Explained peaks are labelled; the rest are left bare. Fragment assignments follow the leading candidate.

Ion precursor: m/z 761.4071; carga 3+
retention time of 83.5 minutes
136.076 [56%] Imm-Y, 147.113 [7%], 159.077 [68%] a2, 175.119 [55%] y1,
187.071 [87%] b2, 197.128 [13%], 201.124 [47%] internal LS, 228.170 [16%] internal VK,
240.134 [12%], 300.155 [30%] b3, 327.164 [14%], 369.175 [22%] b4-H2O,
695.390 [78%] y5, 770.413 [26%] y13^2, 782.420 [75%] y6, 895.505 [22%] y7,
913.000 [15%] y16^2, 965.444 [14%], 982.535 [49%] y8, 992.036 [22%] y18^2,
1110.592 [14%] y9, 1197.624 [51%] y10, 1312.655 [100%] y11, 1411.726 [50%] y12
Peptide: DALSASVVKVN[+0.9840]SQSLSPYLFR (confident, 98%)
Mods: deamidation on N11
Formula: C102H164N26O33
Monoisotopic mass: 2281.1954 Da
Precursor error: +1.8 ppm
Bonds covered: 13 of 20
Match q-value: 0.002
Taxon: Homo sapiens
Neutral mass: 2281.199 Da
Stretches of unproven order: D1-A2, S4-A5, S6-V8, P17-F20

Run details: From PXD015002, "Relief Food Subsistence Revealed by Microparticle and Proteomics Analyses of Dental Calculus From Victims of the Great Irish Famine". The specimen is from Homo sapiens. Experimental condition: material: dental calculus (archaeological). Digestion enzyme: trypsin. MS instrument: Q Exactive.